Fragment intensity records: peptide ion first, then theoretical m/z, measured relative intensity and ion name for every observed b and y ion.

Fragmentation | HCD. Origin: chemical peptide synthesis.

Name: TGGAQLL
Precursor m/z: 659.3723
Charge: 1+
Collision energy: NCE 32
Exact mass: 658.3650
MZ,Abund,assignment
132.102,0.30,y1
159.076,0.12,b2
216.098,0.76,b3
245.186,0.11,y2
287.135,0.92,b4
373.245,0.13,y3
415.194,1.00,b5
528.278,0.62,b6
END

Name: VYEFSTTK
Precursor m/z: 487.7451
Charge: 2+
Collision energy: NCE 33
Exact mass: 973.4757
MZ,Abund,assignment
147.113,0.23,y1
248.160,0.25,y2
263.139,0.20,b2
349.208,0.24,y3
392.182,0.02,b3
436.240,0.33,y4
438.211,0.03,y7++
583.309,0.55,y5
712.351,1.00,y6
875.415,0.66,y7
END

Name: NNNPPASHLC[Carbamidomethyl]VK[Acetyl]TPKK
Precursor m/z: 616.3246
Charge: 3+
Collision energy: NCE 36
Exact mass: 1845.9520
MZ,Abund,assignment
147.113,0.13,y1
229.093,0.51,b2
275.208,0.03,y2
343.136,0.10,b3
372.261,0.40,y3
473.308,0.08,y4
508.302,0.02,y8++
576.832,0.07,y9++
620.348,0.06,y10++
643.414,0.12,y5
655.866,0.09,y11++
704.392,0.61,y12++
742.482,0.10,y6
752.919,1.00,y13++
902.513,0.27,y7
1015.597,0.16,y8
1152.656,0.06,y9
1239.688,0.06,y10
1310.725,0.02,y11
1407.778,0.12,y12
END